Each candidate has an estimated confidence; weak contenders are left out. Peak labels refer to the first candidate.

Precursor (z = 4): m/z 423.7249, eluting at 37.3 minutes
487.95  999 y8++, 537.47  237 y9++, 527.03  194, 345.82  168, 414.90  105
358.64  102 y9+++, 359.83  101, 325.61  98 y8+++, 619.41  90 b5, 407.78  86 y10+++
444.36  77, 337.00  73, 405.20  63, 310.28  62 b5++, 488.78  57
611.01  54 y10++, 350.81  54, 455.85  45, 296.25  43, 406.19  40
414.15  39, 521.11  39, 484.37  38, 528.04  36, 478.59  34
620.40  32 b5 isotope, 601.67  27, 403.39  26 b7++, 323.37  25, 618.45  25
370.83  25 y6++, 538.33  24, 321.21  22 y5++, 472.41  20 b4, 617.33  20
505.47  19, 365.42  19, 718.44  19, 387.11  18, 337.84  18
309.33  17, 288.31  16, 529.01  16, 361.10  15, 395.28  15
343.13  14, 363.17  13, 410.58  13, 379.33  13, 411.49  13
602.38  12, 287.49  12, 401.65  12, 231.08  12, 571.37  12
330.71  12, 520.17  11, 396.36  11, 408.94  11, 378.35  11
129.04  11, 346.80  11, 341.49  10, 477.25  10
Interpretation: IKTEFVSM[+15.9949]VSHELR 0.99
PTMs: oxidation on M8
Formula: C74H122N20O23S
Precursor mass error: -0.4 ppm
Matched intensity: 52%
Cleavages seen: 6 of 13
Neutral mass: 1690.870 Da
Stretches of unproven order: I1-E4, S10-R14

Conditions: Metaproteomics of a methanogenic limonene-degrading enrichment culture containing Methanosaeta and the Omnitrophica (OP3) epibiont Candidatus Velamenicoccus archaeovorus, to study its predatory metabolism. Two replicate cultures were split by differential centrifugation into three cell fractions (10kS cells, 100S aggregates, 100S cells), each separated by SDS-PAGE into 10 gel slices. Differential ultracentrifugation (10 000 S and 100 S), protein extraction, SDS-PAGE with 10 slices per lane, in-gel trypsin digestion, C18 ZipTip cleanup, Easy-nLC II nano-HPLC with LTQ Orbitrap Velos MS/MS. Sample details: run type: fraction series; organism: Methanosaeta and Candidatus Velamenicoccus archaeovorus (enrichment culture); material: cells; medium: methanogenic medium with limonene as carbon source; extract: 10 000 S pellet (10kS cells); fraction: gel slice 02. Protease: trypsin. Instrument used: LTQ Orbitrap Velos. Fragmentation used: CID. Fragment m/z values are accurate only to about 0.5.